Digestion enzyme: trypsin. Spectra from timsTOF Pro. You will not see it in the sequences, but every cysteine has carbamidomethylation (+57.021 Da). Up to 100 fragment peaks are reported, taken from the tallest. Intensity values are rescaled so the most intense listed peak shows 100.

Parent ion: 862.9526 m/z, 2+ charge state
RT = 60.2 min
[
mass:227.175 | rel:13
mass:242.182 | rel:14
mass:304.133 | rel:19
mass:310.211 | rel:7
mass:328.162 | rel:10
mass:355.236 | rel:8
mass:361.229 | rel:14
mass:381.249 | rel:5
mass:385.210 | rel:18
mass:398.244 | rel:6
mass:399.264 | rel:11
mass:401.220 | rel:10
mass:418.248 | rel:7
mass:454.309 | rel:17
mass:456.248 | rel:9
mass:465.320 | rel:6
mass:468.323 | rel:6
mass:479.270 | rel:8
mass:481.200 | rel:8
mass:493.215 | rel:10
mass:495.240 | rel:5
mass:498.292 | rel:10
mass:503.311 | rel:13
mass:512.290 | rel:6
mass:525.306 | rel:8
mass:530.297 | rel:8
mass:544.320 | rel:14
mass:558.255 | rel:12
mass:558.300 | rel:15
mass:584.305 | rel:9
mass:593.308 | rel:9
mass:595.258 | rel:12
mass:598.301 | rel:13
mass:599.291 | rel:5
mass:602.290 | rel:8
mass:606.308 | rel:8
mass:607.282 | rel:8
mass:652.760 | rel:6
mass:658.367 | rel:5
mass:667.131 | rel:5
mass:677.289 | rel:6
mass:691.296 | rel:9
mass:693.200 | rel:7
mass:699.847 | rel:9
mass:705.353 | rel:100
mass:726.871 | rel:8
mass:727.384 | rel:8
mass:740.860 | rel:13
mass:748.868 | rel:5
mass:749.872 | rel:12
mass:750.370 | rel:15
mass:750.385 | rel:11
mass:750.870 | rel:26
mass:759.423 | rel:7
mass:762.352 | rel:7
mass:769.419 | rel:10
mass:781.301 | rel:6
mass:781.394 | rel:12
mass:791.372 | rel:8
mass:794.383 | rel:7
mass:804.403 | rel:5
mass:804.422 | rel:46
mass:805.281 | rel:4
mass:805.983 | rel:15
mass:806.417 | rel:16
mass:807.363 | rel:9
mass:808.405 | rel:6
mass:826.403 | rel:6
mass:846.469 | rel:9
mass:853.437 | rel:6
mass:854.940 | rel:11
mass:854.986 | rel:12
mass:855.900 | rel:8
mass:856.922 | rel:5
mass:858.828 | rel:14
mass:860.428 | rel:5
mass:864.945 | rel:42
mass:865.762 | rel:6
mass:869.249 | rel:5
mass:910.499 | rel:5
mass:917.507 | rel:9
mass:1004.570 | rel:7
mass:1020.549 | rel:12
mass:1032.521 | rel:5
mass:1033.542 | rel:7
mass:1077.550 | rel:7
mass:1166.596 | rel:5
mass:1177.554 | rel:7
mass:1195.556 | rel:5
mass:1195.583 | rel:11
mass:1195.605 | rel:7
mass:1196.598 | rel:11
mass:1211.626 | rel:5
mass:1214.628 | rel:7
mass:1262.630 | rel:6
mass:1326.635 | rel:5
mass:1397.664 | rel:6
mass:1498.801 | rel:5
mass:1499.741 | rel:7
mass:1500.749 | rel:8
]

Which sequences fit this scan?
LLTAMYDLVGETDRK [secure]

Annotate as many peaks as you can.
418.25 = y3+, 705.35 = y6+, 804.42 = y7+, 917.51 = y8+, 1032.52 = y9+, 1195.61 = y10+, 598.30 = y10++, 1326.64 = y11+, 1397.66 = y12+, 749.87 = y13++, 806.42 = y14++, 227.18 = b2+, 399.26 = b4+, 530.30 = b5+, 808.41 = b7+, 1020.55 = b9+, 1077.55 = b10+, 401.22 = y3-NH3+, 740.86 = y13-H2O++, 310.21 = b3-H2O+, 381.25 = b4-H2O+, 512.29 = b5-H2O+, 781.39 = b14-NH3++, 304.13 = int TAM, 385.21 = int DLVG, 750.37 = y13++ isotope, 750.87 = y13++ 2nd isotope

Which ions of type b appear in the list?
b2, b4, b5, b7, b9 and b10.

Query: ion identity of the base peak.
The annotation at m/z 705.353 is y6+, which stands for the last 6 residues (GETDRK), charge 1+.

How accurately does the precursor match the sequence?
Theoretical m/z = 862.9480, thus error = +5.3 ppm.

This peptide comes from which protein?
EF-hand domain-containing protein (EDS130_LOCUS23120, A0A814TF22, Adineta ricciae), residues 129 to 143; the same sequence is also encoded elsewhere (other genes: 1).